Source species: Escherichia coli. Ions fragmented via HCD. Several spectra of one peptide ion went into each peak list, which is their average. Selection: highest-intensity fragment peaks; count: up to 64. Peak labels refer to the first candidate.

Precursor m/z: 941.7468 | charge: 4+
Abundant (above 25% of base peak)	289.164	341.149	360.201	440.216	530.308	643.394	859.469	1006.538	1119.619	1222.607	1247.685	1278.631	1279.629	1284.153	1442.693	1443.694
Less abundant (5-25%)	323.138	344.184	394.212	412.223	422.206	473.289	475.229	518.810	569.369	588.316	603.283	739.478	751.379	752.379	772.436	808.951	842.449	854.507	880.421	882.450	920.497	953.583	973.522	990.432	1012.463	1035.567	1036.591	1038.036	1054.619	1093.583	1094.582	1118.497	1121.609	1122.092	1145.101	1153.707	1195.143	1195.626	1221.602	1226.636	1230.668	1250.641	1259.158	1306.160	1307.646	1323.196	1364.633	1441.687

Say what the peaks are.
| m/z | ion |
|---|---|
| 1006.54 | y9 |
| 530.31 | y5 |
| 859.47 | y8 |
| 1119.62 | y10 |
| 360.20 | y3 |
| 643.39 | y6 |
| 1247.69 | y11 |
| 289.16 | y2 |
| 772.44 | y7 |
| 473.29 | y4 |
| 1195.63 | b23(2+) iso1 |
| 1121.61 | b22(2+) |
| 854.51 | b8 |
| 1054.62 | b10 |
| 882.45 | b25(3+) |
| 1122.09 | b22(2+) iso1 |
| 1153.71 | b11 |
| 953.58 | b9 |
| 739.48 | b7 |
| 1195.14 | b23(2+) |
| 1250.64 | b24-17(2+) |
| 1259.16 | b24(2+) |
| 1323.20 | b25(2+) |
| 842.45 | y8-17 |
| 518.81 | b10-18(2+) |
| 1035.57 | b20(2+) |
| 1306.16 | y24(2+) |
| 569.37 | b5 |
| 1230.67 | y11-17 |

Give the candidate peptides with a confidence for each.
VLKDLGIDVTVGGFLGKDNQDGFQQLFSELGIANR (99%)

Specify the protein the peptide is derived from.
1-phosphofructokinase (fruK, P0AEW9), residues 48 to 82.